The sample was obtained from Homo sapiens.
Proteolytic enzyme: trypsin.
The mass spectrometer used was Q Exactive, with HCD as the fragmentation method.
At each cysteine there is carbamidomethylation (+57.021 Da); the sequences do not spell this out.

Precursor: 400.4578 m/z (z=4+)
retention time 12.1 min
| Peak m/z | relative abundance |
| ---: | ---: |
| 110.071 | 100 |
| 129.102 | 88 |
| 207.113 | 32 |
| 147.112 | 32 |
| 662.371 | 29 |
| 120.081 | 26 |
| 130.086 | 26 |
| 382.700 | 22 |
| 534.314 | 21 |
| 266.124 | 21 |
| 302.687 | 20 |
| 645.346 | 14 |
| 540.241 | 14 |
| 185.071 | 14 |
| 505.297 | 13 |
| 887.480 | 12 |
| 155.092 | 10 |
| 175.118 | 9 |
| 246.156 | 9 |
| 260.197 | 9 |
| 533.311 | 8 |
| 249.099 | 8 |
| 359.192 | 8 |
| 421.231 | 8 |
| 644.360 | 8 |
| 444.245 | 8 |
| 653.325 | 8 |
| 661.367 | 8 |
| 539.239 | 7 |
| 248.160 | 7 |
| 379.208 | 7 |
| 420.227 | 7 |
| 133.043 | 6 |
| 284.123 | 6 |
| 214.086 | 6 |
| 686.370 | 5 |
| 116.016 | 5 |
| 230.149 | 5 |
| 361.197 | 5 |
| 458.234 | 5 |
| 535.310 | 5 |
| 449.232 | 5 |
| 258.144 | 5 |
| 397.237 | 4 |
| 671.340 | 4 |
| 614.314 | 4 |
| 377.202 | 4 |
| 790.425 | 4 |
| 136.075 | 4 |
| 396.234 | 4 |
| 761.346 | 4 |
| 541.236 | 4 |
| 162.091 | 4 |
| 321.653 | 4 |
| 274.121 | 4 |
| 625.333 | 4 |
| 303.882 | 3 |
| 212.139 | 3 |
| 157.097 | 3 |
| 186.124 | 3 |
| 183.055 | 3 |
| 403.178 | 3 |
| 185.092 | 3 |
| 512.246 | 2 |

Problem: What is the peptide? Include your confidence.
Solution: SFM[+15.9949]TTKPADVKETK (very high)

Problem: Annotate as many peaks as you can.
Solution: {"y1+": 147.112, "y2+": 248.160, "y3+": 377.202, "y4+": 505.297, "y5++": 302.687, "y7+": 790.425, "y8+": 887.480, "y8++": 444.245, "y1-H2O+": 129.102, "y1-NH3+": 130.086, "y2-H2O+": 230.149, "y3-H2O+": 359.192, "a2+": 207.113, "internal PAD": 284.123, "Imm-F": 120.081}

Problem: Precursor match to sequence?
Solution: Referenced to the computed m/z of 400.4578, the error is 0.0 ppm.

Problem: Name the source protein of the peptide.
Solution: Cardiomyopathy-associated protein 5 (CMYA5, Q8N3K9), residues 1868 to 1881.